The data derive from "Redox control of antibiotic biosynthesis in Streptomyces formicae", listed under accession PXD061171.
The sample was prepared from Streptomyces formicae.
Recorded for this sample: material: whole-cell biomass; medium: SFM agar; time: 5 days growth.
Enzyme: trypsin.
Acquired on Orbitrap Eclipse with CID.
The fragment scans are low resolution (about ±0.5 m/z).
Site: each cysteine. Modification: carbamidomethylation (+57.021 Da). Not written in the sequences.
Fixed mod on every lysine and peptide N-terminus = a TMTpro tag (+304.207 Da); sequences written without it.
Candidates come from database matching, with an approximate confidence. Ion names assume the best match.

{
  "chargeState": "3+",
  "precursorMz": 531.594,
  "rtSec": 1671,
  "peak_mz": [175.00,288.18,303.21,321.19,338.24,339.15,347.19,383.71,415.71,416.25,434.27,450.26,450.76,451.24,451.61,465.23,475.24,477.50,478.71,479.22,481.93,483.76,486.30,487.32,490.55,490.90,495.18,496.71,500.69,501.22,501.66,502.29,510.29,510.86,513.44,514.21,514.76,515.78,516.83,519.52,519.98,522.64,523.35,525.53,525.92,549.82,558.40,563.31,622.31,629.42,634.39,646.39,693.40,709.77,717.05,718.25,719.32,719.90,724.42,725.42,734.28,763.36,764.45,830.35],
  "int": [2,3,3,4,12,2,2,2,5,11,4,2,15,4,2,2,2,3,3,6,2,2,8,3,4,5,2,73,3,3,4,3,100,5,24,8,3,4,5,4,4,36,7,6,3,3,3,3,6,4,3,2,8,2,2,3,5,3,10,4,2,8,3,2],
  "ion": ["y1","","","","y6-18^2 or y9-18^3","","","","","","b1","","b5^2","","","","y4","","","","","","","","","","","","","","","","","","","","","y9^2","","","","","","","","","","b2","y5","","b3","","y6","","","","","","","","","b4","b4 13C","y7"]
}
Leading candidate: EEAEHAM[+15.9949]QTAR (prob. 0.99)
PTMs: oxidation on M7
Cleavages seen: 8 of 10
Observed mass: 1591.760 Da
Stretches of unproven order: Q8-A10